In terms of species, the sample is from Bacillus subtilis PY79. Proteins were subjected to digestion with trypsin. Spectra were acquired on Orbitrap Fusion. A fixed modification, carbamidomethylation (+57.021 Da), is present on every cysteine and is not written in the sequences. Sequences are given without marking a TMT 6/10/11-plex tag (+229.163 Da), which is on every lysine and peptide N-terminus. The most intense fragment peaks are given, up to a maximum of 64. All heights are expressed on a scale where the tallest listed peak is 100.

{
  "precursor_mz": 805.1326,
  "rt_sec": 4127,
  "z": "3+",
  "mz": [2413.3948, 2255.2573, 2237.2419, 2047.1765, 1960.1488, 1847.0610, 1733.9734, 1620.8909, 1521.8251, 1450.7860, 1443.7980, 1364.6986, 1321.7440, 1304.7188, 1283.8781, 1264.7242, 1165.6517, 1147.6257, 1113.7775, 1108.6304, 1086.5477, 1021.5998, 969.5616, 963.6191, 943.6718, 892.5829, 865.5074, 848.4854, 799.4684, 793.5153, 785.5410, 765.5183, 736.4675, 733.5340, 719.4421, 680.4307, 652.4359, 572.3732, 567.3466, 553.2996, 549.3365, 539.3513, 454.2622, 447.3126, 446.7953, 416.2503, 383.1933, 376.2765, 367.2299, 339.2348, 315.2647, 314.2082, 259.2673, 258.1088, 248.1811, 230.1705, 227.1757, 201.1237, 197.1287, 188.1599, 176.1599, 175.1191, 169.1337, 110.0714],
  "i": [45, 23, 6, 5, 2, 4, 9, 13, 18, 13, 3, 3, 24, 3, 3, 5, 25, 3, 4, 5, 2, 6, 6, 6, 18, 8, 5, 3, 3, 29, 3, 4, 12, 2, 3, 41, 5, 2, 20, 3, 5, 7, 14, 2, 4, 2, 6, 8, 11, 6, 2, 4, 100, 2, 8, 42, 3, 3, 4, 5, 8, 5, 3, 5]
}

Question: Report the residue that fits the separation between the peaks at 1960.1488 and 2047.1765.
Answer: The spacing of 87.0277 matches serine (S), whose residue mass is 87.0320.

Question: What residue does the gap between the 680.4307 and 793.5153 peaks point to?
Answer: Subtraction gives 113.0846, which matches the residue mass of leucine or isoleucine (L/I) (113.0841).

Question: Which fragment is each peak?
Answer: 110.0714 is imm(H) | 175.1191 is y1 | 201.1237 is internal-SI | 227.1757 is internal-II | 230.1705 is intact tag | 258.1088 is internal-AEG | 314.2082 is internal-SII | 339.2348 is a1 | 367.2299 is b1 | 446.7953 is b6++ | 454.2622 is b2 | 539.3513 is a3 | 549.3365 is b3-H2O | 567.3466 is b3 | 572.3732 is y3-NH3 | 652.4359 is a4 | 680.4307 is b4 | 719.4421 is y4-NH3 | 736.4675 is y4 | 765.5183 is a5 | 793.5153 is b5 | 799.4684 is p-NH3+++ | 848.4854 is y5-NH3 | 865.5074 is y5 | 892.5829 is b6 | 963.6191 is b7 | 1021.5998 is y7 | 1108.6304 is y8 | 1165.6517 is y9 | 1264.7242 is y10 | 1304.7188 is y11-NH3 | 1321.7440 is y11 | 1450.7860 is y12 | 1521.8251 is y13 | 1620.8909 is y14 | 1733.9734 is y15 | 1847.0610 is y16 | 1960.1488 is y17 | 2047.1765 is y18 | 2413.3948 is p

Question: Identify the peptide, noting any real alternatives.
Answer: HSIIIVAEGVGSGVEFGKR - very likely, 90%

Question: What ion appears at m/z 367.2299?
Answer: The m/z 367.2299 peak is b1, meaning the first residue (H), charge 1+.